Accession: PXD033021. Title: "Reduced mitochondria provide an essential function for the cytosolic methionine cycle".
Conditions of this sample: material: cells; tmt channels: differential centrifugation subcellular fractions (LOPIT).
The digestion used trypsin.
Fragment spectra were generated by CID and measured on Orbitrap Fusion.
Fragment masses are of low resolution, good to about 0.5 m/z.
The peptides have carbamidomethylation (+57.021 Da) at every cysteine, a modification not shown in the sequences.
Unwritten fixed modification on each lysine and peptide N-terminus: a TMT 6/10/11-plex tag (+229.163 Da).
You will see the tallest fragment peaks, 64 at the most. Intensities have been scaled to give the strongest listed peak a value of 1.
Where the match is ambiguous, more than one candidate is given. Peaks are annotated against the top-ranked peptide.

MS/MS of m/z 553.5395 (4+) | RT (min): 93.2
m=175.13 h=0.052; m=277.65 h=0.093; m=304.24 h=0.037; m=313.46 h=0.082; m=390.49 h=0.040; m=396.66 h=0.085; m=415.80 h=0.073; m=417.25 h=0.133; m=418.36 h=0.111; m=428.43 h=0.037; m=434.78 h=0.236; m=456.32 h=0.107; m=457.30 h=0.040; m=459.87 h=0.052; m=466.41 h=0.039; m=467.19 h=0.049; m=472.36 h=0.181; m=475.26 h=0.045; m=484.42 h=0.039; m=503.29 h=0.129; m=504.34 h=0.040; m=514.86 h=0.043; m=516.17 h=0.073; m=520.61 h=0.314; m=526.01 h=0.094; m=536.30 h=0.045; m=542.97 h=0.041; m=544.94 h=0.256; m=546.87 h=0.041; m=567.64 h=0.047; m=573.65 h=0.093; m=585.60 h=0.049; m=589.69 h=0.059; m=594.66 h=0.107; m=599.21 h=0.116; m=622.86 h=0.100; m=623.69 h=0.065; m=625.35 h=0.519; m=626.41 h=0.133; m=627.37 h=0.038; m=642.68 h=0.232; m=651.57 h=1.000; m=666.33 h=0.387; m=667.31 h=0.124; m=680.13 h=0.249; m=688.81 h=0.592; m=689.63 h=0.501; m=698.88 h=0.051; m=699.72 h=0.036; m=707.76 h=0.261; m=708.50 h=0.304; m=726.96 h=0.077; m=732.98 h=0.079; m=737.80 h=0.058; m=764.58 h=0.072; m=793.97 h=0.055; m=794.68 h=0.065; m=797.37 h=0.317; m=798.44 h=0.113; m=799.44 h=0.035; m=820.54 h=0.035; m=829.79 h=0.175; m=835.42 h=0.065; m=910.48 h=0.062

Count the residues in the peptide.
It contains 17 residues.

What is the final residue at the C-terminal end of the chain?
Residue: arginine (R).

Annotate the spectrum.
{"y1 +R": 175.13, "y2 +E": 304.24, "y3 +L": 417.25, "y4++ +H": 277.65, "y5 +A": 625.35, "y5++": 313.46, "y7 +PI": 835.42, "y9++ +TN": 526.01, "y10++ +H": 594.66, "y10+++": 396.66, "y12++ +GG": 651.57, "y12+++": 434.78, "y13++ +I": 707.76, "y13+++": 472.36, "b2 +LC": 503.29, "b3 +Y": 666.33, "b4 +M": 797.37, "b5 +I": 910.48, "b10++": 688.81, "b12++ +PI": 793.97, "b13++ +A": 829.79, "b14+++ +H": 599.21, "y4-H2O": 536.30, "y11++ or b9-H2O++": 622.86, "b2 iso1": 504.34, "y5 iso1": 626.41, "b3 iso1": 667.31, "b4 iso1": 798.44}

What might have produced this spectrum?
LCYMIGGHTNPIAHLER (confidence 0.99)

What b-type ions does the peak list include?
b2, b3, b4, b5, b10, b12, b13 and b14.